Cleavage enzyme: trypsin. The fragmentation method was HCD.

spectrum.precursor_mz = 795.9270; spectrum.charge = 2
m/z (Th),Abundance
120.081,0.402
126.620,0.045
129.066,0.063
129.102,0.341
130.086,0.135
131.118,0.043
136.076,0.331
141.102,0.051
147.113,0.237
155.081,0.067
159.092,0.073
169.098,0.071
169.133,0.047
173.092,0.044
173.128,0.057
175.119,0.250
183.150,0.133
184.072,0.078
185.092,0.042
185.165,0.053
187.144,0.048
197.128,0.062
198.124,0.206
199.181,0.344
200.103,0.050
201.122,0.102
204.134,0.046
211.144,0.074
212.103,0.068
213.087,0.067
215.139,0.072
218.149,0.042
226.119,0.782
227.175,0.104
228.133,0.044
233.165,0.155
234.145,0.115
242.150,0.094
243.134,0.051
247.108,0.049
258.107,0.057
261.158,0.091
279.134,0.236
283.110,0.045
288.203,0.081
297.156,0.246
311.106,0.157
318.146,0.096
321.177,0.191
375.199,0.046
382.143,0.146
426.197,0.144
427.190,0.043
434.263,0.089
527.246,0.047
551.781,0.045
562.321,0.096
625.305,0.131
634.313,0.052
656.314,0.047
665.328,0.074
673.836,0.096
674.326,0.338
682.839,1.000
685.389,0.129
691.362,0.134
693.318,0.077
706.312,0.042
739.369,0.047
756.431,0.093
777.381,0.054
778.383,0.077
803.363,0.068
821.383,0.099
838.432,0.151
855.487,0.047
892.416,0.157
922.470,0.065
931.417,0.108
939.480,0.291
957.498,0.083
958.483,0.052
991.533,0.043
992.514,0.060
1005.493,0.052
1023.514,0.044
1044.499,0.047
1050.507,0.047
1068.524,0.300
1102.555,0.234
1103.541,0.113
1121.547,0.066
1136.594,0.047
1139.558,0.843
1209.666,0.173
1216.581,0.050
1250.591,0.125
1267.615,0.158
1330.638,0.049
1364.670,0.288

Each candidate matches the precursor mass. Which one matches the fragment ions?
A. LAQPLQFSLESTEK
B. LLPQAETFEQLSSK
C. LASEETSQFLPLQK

It's B: LLPQAETFEQLSSK.

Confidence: very strong
Fragment assignments: [(147.113, "y1"), (234.145, "y2"), (321.177, "y3"), (434.263, "y4"), (562.321, "y5"), (691.362, "y6"), (838.432, "y7"), (939.480, "y8"), (1068.524, "y9"), (1139.558, "y10"), (1267.615, "y11"), (634.313, "y11 2+"), (1364.670, "y12"), (682.839, "y12 2+"), (227.175, "b2"), (129.102, "y1-H2O"), (130.086, "y1-NH3"), (1050.507, "y9-H2O"), (1121.547, "y10-H2O"), (1250.591, "y11-NH3"), (625.305, "y11-H2O 2+"), (673.836, "y12-H2O 2+"), (199.181, "a2"), (173.128, "internal LS-CO"), (183.150, "internal LP-CO"), (198.124, "internal PQ-CO"), (200.103, "internal QA"), (201.122, "internal LS"), (211.144, "internal LP"), (226.119, "internal PQ"), (242.150, "internal QL"), (258.107, "internal EQ"), (297.156, "internal PQA"), (426.197, "internal PQAE"), (527.246, "internal PQAET"), (120.081, "imm. F")]